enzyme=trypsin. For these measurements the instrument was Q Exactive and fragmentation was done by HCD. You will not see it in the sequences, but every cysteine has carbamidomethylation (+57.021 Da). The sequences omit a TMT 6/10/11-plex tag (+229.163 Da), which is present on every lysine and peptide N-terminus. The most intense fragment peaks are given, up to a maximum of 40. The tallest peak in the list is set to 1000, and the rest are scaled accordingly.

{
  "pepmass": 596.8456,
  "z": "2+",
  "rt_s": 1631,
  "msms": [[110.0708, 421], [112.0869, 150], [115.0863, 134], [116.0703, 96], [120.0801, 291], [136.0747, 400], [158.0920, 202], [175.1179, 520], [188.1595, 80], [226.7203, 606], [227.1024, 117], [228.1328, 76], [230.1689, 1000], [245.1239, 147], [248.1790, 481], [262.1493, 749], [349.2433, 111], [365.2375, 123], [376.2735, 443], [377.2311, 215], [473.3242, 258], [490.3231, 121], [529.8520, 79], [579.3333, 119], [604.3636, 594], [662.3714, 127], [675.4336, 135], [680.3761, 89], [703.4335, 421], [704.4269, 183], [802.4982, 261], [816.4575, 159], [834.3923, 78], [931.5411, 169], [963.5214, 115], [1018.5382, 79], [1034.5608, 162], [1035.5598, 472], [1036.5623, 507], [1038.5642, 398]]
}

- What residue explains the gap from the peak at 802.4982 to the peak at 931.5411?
  Gap of 129.0429 observed, consistent with residue mass 129.0426 for glutamate (E).

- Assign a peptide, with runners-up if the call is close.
  1) FLNVVESR (0.99)

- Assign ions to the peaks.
  imm. R-17 (112.0869), imm. F (120.0801), y1-17 (158.0920), y1 (175.1179), tag ion (230.1689), y2-17 (245.1239), y2 (262.1493), a1 (349.2433), b1 (377.2311), b2 (490.3231), b3 (604.3636), a4 (675.4336), b4 (703.4335), b4 iso1 (704.4269), b5 (802.4982), y7 (816.4575), b6 (931.5411)

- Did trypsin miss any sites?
  Count: 0.

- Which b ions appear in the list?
  b1, b2, b3, b4, b5 and b6.